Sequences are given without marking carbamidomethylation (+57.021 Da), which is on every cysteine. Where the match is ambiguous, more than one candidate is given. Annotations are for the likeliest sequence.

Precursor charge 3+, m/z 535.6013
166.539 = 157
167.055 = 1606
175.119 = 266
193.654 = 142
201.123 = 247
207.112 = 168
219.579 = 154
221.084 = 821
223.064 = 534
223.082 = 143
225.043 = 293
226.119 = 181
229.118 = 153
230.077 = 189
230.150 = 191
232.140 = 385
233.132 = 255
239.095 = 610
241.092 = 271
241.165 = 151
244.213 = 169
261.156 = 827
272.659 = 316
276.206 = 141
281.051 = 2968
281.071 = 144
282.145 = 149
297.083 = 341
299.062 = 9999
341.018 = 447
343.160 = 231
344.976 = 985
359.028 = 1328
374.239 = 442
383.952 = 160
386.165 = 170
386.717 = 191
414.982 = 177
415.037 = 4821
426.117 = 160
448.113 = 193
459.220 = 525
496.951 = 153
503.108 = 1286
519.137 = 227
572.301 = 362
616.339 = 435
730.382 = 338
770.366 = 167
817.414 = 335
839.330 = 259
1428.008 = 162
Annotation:
261.156 y2
374.239 y3
616.339 y5
730.382 y6
817.414 y7
230.150 b2
459.220 b4
572.301 b5
770.366 b7-H2O
Sequence: TKNDLESSNNQINK, probability 90%
Chemical formula: C64H109N21O27
Monoisotopic mass: 1603.7802 Da
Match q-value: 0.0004
Protein match: Myosin heavy chain (EHI_140720, C4M3P4)
Protein positions: 257-270
Residues the ladder does not order: T1-K2, N3-D4, E6-S7, N10-Q11, N13-K14

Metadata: The biological material was derived from Entamoeba histolytica HM-1:IMSS. The sample: strain: HM-1:IMSS; material: trophozoites; genotype: HA-EhRacM overexpression; treatment: DSP crosslinking; medium: BIS medium; extract: anti-HA co-immunoprecipitation eluate. Protein digestion was performed with trypsin. The instrument was Orbitrap Fusion Lumos.